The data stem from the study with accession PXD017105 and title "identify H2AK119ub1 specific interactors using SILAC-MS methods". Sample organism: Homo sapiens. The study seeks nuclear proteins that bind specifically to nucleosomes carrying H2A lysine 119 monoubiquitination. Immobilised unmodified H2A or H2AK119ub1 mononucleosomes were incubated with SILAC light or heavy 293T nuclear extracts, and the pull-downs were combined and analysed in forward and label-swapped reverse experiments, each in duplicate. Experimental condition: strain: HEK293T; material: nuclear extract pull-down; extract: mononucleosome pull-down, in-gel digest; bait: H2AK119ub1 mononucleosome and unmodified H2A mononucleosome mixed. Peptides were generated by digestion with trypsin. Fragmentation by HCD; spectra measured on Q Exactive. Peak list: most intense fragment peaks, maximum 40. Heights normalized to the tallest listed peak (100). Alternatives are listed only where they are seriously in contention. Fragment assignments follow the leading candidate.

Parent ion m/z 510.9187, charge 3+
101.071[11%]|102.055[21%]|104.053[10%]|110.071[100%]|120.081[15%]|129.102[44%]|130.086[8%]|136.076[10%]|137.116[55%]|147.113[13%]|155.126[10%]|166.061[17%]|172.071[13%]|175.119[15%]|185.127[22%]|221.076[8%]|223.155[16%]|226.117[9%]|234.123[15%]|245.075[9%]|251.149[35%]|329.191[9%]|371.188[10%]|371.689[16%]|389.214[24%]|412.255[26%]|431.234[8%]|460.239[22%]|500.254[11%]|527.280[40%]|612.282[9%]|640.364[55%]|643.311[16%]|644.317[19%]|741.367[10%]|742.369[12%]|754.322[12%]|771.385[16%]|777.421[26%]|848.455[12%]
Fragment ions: 185.127 -> y(1) +R[Label:13C(6)15N(4)], 412.255 -> y(3) +QV, 527.280 -> y(4) +D, 640.364 -> y(5) +I, 777.421 -> y(6) +H, 389.214 -> y(6)^2, 848.455 -> y(7) +A, 612.282 -> y(10)^2 +MDE, 754.322 -> b(7), 172.071 -> internal-GN, 223.155 -> internal-HI-CO, 245.075 -> internal-DE, 251.149 -> internal-HI, 101.071 -> imm(Q), 102.055 -> imm(E), 104.053 -> imm(M), 110.071 -> imm(H)
Candidate sequences:
#1 K[Label:13C(6)15N(2)]GNMDEAHIDQVR[Label:13C(6)15N(4)]: very high
PTMs: a heavy SILAC label on K1 and a heavy SILAC label on R13
Calculated monoisotopic mass: 1529.7375 Da
Precursor mass error: -2.1 ppm
Intensity explained: 54%
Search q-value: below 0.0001
Neutral mass: 1529.734 Da